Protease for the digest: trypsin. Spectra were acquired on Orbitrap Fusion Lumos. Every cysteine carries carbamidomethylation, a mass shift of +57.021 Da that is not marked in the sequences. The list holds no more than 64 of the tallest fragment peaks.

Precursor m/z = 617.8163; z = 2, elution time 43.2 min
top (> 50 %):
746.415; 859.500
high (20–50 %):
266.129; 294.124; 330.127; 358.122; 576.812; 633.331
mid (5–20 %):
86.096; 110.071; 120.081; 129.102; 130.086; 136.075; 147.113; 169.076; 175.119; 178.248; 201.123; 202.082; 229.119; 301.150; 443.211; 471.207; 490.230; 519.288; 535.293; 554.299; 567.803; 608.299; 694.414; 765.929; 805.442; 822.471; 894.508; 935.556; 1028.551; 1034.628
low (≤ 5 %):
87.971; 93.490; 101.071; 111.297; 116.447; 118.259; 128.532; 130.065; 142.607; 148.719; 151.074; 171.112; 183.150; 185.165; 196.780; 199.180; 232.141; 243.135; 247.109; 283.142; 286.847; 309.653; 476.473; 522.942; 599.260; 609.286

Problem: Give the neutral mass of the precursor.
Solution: Applying (m/z − 1.00728) × 2 yields 1233.618 Da.

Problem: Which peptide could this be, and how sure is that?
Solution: {"(ac)-M(ox)WLINSSIGR": "99%"}

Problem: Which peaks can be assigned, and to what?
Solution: 175.12 (y1); 232.14 (y2); 519.29 (y5); 633.33 (y6); 746.42 (y7); 859.50 (y8); 1028.55 (y9-NH3); 358.12 (b2-H2O); 471.21 (b3-H2O); 171.11 (internal-IG); 201.12 (internal-SI); 202.08 (internal-NS); 86.10 (imm. L/I)

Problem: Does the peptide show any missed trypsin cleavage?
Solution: None were missed.

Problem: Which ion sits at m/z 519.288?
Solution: At m/z 519.288: y5, corresponding to the last 5 residues (SSIGR), charge 1+.